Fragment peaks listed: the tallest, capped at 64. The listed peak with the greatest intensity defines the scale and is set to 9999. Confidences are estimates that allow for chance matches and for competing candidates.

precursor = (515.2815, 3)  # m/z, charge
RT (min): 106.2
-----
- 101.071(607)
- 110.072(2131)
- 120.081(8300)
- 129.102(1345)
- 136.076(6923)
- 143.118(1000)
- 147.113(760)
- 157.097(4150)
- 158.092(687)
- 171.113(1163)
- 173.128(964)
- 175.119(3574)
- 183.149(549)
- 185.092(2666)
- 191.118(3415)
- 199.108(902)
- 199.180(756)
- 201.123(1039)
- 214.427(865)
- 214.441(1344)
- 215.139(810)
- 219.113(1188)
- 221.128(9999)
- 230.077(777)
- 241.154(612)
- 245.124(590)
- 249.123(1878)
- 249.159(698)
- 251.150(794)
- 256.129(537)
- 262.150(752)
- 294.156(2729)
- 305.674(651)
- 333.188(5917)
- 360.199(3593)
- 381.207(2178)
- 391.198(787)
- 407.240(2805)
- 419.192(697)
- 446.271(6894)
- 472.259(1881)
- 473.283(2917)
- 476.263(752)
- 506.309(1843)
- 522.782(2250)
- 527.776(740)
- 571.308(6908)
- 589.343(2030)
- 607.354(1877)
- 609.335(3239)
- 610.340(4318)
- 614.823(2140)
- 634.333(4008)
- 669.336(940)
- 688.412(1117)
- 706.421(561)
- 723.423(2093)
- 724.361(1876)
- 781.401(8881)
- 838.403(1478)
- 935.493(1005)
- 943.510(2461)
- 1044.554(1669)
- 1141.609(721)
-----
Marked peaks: 175.119 = y1, 262.150 = y2, 333.188 = y3, 446.271 = y4, 609.335 = y5, 724.361 = y6, 838.403 = y7, 157.097 = b2, 294.156 = b3, 407.240 = b4, 506.309 = b5, 607.354 = b6, 706.421 = b7, 935.493 = b9, 158.092 = y1-NH3, 245.124 = y2-NH3, 589.343 = b6-H2O, 688.412 = b7-H2O, 129.102 = a2, 110.072 = immonium H, 136.076 = immonium Y
Leading candidate: GVHIVTVNDYLASR - 55%; GVHLVTVNDYLASR - 45%
Precursor neutral mass: 1542.823 Da

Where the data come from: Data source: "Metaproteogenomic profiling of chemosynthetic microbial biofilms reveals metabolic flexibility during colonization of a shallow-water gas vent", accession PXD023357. Conditions of this sample: organism: microbial mat metagenome (Epsilon- and Gammaproteobacteria); material: filamentous microbial biofilm; setting: shallow-water marine gas vent, about 3 m depth; extract: total protein, Laemmli buffer and urea, in-gel trypsin digest; method: label-free nanoLC-MS/MS, C18, Q Exactive HF, data-dependent acquisition. Protease for the digest: trypsin.